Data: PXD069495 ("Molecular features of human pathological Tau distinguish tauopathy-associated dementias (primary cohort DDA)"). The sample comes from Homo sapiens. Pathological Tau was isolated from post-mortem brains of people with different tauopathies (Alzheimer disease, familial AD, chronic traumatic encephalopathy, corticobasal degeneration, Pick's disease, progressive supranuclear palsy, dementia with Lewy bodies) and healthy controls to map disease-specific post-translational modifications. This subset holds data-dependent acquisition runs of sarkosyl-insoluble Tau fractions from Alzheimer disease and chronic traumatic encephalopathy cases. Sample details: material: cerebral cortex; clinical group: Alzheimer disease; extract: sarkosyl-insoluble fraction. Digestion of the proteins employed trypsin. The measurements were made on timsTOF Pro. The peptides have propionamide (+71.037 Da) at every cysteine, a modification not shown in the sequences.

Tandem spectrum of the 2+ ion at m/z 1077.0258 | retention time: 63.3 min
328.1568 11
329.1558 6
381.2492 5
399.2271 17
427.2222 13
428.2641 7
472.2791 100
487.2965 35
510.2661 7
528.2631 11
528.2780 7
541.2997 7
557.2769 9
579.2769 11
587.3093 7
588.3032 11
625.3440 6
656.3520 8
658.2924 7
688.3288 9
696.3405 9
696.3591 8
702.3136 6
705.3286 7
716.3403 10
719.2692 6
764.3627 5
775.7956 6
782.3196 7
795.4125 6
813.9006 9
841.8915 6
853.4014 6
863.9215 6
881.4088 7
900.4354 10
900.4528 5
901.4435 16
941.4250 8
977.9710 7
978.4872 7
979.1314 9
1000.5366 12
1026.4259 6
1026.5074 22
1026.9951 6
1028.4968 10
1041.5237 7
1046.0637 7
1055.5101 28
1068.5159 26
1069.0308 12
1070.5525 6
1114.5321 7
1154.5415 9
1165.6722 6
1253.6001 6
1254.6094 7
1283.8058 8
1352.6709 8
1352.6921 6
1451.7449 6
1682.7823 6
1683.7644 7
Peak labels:
472.28 → y4+
1068.52 → p-NH3++
1026.51 → y18++
399.23 → a4+
427.22 → b4+
328.16 → b3+
528.26 → b5+
716.34 → y6+
1154.54 → y10+
1352.67 → y12+
1114.53 → b10+
977.97 → y17++
587.31 → y5+
1254.61 → y11+ iso1
863.92 → y15++
702.31 → b6+
1451.74 → y13+
1253.60 → y11+
853.40 → y7+
900.45 → b8+
Suggested sequence: TPEVTCVVVDVSHEDPEVK
Reliability: 99%
Next best: nothing close
Modified residues: only the fixed ones; Chemical formula: C92H149N23O34S; Calculated mass: 2152.0358 Da; Cleavages seen: 14 of 18; Order not shown by the fragments: V11-S12, P16-K19